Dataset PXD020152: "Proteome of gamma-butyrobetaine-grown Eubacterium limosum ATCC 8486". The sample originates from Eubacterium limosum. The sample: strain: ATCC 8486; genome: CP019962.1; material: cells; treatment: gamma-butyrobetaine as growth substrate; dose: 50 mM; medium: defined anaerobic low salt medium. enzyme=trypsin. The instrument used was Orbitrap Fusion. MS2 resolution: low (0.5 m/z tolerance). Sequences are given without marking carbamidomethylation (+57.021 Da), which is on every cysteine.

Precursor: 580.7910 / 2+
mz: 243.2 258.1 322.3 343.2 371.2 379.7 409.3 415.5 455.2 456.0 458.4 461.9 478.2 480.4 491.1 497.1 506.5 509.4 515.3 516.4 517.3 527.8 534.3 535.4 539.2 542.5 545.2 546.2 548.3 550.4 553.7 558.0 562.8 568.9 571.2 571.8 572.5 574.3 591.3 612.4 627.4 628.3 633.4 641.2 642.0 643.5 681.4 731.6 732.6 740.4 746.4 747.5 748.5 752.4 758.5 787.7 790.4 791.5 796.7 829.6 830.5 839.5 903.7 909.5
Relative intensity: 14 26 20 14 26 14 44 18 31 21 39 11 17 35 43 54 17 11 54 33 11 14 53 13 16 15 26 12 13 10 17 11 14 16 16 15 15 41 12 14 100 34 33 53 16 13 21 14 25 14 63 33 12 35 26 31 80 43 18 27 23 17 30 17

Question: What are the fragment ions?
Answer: 322.3 [y2], 409.3 [y3], 480.4 [y4], 627.4 [y5], 790.4 [y6], 258.1 [b3], 371.2 [b4], 534.3 [b5], 681.4 [b6], 752.4 [b7], 839.5 [b8], 343.2 [a4], 571.8 [p-H2O++], 535.4 [b5 13C], 628.3 [y5 13C], 791.5 [y6 13C]

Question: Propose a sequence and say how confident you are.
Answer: AGELYFASFR
Confidence in the match: almost certain, 99%

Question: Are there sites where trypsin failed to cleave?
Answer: No missed sites.

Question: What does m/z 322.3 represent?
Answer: The signal at m/z 322.3 is annotated y2: the last 2 residues (FR), charge 1+.

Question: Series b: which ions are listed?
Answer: b3, b4, b5, b6, b7 and b8.

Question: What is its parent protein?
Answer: Peptidase M16 (B2M23_10215, A0AAC9W358), residues 851 to 860 (shared; other genes: 2).